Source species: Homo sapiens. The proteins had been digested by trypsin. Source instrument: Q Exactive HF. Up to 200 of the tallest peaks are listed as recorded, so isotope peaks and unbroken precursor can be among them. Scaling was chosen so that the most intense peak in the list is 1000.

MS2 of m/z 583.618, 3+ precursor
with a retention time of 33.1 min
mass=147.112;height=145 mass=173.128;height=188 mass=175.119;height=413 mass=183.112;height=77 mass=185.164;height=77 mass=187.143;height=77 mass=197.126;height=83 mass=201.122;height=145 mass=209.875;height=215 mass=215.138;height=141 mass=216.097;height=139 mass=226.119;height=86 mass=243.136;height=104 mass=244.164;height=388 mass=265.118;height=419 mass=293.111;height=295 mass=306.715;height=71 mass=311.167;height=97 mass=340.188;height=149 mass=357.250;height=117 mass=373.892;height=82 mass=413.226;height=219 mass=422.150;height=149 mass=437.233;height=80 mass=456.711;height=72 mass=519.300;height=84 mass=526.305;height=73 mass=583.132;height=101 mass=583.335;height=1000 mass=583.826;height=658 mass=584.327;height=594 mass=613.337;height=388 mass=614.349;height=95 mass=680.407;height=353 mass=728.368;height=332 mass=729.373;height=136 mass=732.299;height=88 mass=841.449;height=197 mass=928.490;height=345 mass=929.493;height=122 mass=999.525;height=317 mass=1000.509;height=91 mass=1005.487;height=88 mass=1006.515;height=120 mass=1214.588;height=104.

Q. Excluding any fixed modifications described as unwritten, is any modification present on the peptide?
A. No modifications to list.

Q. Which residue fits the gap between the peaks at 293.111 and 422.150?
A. Measured gap 129.039 versus residue mass 129.043: a match to glutamate (E).

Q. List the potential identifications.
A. YEELSQASLDSITHR
Match confidence: firm, 99%

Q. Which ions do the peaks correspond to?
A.
ion	m/z
int. LS-CO	173.128
y1	175.119
int. LS-H2O	183.112
int. IT-CO	187.143
int. IT-H2O	197.126
int. LS	201.122
int. IT	215.138
int. SQ	216.097
a2	265.118
b2	293.111
y3	413.226
b3	422.150
y4	526.305
y5	613.337
y6	728.368
y6+i	729.373
y7	841.449
y8	928.490
y8+i	929.493
y9	999.525
y11	1214.588

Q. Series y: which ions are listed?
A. y1, y3, y4, y5, y6, y7, y8, y9 and y11.

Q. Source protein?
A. Protein SPMIP2 (SPMIP2, Q96LM5), residues 100 to 114.

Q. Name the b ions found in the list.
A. b2 and b3.